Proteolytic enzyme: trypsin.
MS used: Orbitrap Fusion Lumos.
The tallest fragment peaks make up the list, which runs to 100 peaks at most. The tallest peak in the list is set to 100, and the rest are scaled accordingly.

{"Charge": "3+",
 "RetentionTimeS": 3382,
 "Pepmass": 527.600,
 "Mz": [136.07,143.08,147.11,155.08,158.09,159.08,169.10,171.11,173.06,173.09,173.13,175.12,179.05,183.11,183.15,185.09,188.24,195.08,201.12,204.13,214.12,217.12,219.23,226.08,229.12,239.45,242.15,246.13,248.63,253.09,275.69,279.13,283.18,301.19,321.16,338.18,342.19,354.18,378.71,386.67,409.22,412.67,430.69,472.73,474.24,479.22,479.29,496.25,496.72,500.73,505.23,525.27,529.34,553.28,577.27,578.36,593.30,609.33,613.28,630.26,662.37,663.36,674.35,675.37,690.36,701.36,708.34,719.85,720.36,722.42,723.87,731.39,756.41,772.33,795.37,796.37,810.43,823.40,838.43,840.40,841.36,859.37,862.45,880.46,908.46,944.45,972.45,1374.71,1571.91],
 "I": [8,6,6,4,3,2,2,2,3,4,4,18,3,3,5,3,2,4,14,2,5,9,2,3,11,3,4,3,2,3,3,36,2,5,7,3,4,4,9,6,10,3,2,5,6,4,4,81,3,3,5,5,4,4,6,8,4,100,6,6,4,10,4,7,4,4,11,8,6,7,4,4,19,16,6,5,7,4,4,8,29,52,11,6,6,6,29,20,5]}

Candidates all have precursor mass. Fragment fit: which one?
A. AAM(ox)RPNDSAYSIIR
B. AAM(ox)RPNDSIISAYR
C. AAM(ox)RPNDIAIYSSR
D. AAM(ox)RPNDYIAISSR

Result: B, AAM(ox)RPNDSIISAYR. Series b and y, matched ions: 7 for A, 13 for B, 5 for C and 5 for D.

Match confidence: 99%
Assignments: {"y1": 175.12, "y2": 338.18, "y3": 409.22, "y4": 496.25, "y4^2": 248.63, "y5": 609.33, "y6": 722.42, "y12^2": 719.85, "b2": 143.08, "b7": 772.33, "b7^2": 386.67, "b8": 859.37, "b9": 972.45, "y1-NH3": 158.09, "y2-NH3": 321.16, "y4-NH3": 479.22, "y12-CH4SO": 1374.71, "b7-CH4SO": 708.34, "b8-CH4SO": 795.37, "b8-H2O": 841.36, "b9-CH4SO": 908.46, "internal-SA": 159.08, "internal-SI-CO": 173.13, "internal-SI-H2O": 183.11, "internal-SI": 201.12, "Imm-Y": 136.07}